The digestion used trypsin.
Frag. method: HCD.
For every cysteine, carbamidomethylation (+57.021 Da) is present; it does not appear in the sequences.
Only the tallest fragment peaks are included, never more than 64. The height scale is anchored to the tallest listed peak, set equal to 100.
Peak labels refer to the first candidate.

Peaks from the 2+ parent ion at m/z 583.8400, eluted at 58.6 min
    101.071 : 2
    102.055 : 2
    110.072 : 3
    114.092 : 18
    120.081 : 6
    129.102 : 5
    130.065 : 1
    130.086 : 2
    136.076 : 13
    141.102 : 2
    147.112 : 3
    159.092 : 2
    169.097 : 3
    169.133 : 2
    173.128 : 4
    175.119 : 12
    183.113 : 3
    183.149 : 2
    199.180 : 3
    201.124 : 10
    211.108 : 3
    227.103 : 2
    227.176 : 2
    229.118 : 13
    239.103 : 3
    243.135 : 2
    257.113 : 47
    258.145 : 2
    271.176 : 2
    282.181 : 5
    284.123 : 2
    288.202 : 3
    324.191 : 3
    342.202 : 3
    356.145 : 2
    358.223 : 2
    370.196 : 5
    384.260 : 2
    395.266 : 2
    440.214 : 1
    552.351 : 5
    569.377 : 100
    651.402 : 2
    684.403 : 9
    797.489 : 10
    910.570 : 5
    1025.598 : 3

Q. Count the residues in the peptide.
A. It contains 10 residues.

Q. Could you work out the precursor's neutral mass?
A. The calculation (m/z − 1.00728) × 2 returns 1165.665 Da.

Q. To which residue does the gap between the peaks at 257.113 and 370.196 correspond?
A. Gap of 113.083 observed, consistent with residue mass 113.084 for leucine or isoleucine (L/I).

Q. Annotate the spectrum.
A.
* 175.119 = y1+ +R
* 288.202 = y2+ +L
* 569.377 = y5+ +PAL
* 684.403 = y6+ +D
* 797.489 = y7+ +L
* 910.570 = y8+ +I
* 1025.598 = y9+ +D
* 257.113 = b2+ +[Acetyl]-VD
* 370.196 = b3+ +I
* 271.176 = y2-NH3+
* 384.260 = y3-NH3+
* 552.351 = y5-NH3+
* 239.103 = b2-H2O+
* 114.092 = a1+
* 229.118 = a2+
* 342.202 = a3+
* 141.102 = PA-CO internal
* 169.097 = PA internal
* 199.180 = IL-CO internal
* 227.176 = IL internal
* 282.181 = PAL internal
* 284.123 = DPA internal
* 395.266 = PALL internal

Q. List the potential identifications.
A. [Acetyl]-VDILDPALLR (0.90)

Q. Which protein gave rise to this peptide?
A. 26S proteasome regulatory subunit 6A (PSMC3, P17980), residues 335 to 344.